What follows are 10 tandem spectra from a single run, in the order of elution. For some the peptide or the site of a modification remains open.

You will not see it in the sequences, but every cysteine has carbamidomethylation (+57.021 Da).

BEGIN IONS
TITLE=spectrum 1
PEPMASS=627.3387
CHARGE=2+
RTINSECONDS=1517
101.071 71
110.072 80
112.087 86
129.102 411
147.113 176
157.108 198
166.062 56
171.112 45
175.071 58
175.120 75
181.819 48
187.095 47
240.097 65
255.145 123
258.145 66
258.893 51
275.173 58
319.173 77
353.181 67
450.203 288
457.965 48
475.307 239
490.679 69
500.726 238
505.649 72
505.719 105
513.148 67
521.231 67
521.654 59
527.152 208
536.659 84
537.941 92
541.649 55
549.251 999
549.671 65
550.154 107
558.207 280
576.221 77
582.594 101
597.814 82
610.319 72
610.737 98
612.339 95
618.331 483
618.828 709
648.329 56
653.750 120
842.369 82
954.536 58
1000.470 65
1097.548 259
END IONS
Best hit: unassigned

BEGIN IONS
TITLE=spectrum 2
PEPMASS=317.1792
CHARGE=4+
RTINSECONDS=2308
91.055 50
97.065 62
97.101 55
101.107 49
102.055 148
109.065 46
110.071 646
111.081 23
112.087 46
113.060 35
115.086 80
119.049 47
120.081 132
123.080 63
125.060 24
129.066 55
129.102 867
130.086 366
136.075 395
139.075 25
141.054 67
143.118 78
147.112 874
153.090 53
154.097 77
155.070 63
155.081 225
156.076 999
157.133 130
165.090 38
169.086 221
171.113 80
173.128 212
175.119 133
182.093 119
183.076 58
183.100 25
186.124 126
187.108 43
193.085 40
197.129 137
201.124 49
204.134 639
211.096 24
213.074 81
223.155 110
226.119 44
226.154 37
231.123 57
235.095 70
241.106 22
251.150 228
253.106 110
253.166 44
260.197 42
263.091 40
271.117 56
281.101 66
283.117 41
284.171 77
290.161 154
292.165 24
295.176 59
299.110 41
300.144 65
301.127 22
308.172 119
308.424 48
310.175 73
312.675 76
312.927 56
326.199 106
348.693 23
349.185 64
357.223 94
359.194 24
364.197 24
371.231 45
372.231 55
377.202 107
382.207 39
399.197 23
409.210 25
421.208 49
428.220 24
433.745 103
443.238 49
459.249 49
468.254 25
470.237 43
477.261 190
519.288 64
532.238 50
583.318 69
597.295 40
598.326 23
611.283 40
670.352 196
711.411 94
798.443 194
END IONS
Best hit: QALSLRPTDKH
Match probability: 0.95
Theoretical neutral mass: 1264.6888 Da
Precursor error: -0.9 ppm
Bonds covered: 7 of 10
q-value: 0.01
Source protein: Protein Hook homolog 2 (Hook2, Q7TMK6)
Ions assigned:
  156.08 y1
  110.07 imm(H)
  477.26 y8++
  182.09 b2-H2O
  377.20 y6++
  326.20 b6-H2O++
  433.75 y7++
  357.22 int. SLR
  284.17 y2
  312.68 prec-H2O++++
  295.18 b3-H2O
  183.08 b2-NH3
  312.93 prec-H2O++++ isotope
  101.11 imm(K)
  112.09 imm(R-NH3)
  470.24 int. RPTD
  597.30 y5
  382.21 b4-H2O
  468.25 y8-H2O++
  399.20 y3

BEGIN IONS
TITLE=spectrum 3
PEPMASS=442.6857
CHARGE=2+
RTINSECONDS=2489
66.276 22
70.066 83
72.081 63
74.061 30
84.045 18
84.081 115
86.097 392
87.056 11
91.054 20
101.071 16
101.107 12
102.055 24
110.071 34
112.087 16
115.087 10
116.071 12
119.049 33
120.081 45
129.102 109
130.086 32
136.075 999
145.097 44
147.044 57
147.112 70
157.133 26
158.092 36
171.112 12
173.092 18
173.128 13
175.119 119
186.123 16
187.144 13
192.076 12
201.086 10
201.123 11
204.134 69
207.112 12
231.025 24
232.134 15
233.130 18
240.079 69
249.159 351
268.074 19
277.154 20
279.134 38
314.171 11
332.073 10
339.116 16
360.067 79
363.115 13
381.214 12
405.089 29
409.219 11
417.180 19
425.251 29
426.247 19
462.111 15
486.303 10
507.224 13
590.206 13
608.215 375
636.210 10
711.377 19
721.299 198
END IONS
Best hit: none found

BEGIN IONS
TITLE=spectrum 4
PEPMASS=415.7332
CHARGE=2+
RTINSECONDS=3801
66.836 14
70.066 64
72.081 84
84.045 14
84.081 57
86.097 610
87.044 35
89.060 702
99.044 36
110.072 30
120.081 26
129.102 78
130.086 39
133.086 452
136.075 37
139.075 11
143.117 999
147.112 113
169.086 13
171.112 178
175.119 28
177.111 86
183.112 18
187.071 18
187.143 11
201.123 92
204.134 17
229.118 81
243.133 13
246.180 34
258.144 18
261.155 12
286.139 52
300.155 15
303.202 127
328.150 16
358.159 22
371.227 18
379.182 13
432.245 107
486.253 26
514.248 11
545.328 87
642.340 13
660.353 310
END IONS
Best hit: GLDIEGVK
Match probability: 0.90
Theoretical neutral mass: 829.4545 Da
Precursor error: -3.2 ppm
Bonds covered: 6 of 7
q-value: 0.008
Source protein: Probable ATP-dependent RNA helicase DDX27 (Ddx27, Q921N6)
Ions assigned:
  143.12 a2
  86.10 imm(L/I)
  660.35 y6
  171.11 b2
  303.20 y3
  147.11 y1
  432.25 y4
  201.12 int. LD-CO
  545.33 y5
  72.08 imm(V)
  229.12 int. LD
  129.10 y1-H2O
  84.08 imm(K-NH3)
  286.14 b3
  130.09 y1-NH3
  246.18 y2
  358.16 int. DIE
  187.07 int. EG
  258.14 a3
  300.16 int. IEG
  84.05 imm(E-H2O)
  642.34 y6-H2O
  243.13 int. IE

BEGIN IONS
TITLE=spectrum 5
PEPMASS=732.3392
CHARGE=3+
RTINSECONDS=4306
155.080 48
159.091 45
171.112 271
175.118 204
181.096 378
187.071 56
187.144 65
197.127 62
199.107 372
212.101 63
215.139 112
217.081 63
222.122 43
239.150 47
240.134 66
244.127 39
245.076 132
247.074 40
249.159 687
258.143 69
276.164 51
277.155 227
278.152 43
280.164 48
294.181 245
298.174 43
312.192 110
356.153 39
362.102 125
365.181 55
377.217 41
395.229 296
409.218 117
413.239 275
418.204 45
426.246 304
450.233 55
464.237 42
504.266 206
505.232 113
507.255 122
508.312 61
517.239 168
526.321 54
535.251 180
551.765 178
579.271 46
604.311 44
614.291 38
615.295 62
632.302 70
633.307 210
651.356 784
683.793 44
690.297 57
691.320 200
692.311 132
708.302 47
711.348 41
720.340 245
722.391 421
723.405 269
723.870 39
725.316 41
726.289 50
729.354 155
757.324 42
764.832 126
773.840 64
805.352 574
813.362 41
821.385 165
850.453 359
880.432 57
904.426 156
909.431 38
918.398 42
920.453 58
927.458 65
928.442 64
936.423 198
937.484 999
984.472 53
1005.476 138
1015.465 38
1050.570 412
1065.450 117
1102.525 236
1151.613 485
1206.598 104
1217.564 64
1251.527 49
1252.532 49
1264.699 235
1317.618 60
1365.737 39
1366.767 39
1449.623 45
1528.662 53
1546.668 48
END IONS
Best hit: unidentified

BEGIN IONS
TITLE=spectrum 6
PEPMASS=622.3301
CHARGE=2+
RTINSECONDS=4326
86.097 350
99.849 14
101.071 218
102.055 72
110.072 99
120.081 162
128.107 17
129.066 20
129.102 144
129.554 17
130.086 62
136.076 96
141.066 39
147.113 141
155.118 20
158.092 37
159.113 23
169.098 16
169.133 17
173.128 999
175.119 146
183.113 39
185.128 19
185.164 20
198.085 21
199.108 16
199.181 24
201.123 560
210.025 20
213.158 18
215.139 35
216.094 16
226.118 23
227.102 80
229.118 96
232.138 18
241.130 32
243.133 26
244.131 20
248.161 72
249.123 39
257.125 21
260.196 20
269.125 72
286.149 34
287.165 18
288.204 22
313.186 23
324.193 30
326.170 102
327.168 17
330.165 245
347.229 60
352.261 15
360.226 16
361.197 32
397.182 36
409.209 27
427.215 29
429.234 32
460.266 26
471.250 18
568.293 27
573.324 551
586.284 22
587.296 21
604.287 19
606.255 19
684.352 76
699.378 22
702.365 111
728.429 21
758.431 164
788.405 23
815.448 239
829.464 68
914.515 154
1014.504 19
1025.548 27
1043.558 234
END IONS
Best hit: unidentified
A peptide near this m/z would explain some peaks: TVEVLEPEVTK/2 at m/z 622.34, with y1 147.11, b2 201.12, y2 248.16, b3 330.17, y3 347.23, b4 429.23, y5 573.32, y6 702.37, y7 815.45, y8 914.52, y9 1043.56

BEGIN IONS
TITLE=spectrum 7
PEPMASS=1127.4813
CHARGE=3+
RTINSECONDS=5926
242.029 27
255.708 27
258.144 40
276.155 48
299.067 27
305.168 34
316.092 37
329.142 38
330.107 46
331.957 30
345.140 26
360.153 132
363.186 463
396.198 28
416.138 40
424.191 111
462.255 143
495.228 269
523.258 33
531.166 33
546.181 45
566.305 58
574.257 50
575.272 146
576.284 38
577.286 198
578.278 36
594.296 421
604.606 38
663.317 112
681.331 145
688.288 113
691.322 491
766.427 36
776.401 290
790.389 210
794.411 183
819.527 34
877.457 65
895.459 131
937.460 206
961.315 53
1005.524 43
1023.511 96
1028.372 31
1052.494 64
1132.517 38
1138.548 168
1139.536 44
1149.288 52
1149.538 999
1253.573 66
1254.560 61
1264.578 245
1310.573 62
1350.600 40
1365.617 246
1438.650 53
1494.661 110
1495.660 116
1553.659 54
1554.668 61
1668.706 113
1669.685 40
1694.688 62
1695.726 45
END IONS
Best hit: unassigned

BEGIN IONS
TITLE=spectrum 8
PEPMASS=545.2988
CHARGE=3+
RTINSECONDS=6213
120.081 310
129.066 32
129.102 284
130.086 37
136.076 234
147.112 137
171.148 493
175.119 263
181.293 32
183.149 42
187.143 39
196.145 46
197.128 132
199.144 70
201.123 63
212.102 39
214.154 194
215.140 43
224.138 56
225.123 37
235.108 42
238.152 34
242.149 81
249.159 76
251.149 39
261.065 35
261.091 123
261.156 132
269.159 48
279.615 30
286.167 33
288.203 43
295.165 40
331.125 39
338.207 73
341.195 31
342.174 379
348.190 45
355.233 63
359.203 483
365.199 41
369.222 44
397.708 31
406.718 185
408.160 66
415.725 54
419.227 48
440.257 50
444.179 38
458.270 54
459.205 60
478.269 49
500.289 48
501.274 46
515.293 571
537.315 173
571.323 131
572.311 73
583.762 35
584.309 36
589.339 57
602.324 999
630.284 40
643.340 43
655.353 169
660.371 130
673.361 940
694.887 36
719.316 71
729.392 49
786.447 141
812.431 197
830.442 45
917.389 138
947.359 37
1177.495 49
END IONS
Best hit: no reliable match

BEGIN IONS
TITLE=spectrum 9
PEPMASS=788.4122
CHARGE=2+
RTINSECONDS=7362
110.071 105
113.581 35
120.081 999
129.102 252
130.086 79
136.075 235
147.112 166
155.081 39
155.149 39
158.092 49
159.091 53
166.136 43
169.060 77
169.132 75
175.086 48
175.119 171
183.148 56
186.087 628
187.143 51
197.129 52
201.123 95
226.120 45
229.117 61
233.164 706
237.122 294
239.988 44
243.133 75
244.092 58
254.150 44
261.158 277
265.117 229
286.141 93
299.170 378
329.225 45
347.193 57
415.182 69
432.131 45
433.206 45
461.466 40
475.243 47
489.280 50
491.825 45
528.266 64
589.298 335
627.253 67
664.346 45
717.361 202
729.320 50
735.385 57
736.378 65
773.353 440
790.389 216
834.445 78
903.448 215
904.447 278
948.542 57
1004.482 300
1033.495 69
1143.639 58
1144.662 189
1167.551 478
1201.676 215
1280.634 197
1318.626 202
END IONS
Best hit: unidentified

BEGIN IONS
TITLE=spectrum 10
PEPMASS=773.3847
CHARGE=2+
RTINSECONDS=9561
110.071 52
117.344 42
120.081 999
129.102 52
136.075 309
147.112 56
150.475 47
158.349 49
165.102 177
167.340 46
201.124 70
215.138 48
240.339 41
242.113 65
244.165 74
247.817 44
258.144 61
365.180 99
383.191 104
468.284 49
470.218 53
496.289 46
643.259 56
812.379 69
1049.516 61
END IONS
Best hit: unassigned

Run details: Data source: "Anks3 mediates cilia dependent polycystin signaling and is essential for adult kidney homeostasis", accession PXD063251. This one is from Mus musculus. Sample conditions: strain: Pkd1 flox/flox; Pax8rtTA; TetOCre; material: primary kidney cell culture; extract: anti-Anks3 immunoprecipitate, 75 kDa gel band. The digest was prepared with trypsin. The instrument was Q Exactive Plus.